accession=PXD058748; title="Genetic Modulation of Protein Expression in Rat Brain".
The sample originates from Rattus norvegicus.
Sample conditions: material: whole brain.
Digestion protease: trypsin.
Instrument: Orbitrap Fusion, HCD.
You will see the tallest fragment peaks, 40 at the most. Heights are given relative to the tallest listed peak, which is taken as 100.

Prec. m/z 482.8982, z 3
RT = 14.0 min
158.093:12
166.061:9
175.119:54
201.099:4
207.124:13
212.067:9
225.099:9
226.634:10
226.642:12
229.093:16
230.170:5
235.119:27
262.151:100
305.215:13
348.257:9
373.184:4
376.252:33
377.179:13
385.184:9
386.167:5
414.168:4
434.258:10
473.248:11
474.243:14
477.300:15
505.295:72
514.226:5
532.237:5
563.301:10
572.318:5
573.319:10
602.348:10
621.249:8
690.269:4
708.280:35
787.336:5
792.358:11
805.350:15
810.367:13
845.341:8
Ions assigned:
ion	m/z
y1	175.12
y2	262.15
y3	377.18
y5	621.25
y6	708.28
y7	845.34
b1	376.25
b2	505.30
b3	602.35
y1-NH3	158.09
y6-H2O	690.27
y7-H2O²⁺	414.17
a1	348.26
a2	477.30
internal-PH-CO	207.12
internal-HS	225.10
internal-PH	235.12
cleaved tag	305.22
Call: (+304.21)-AEPHSEDDSR
P(correct): 99%
Precursor error: +1.4 ppm
Share of listed intensity explained: 69%
Backbone bonds with an ion: 8 of 9
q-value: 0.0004
From protein: Sterile alpha motif domain-containing protein 14 (Samd14, Q5BJU3)
Position in protein: 161-170
Order taken from the database: E6-D7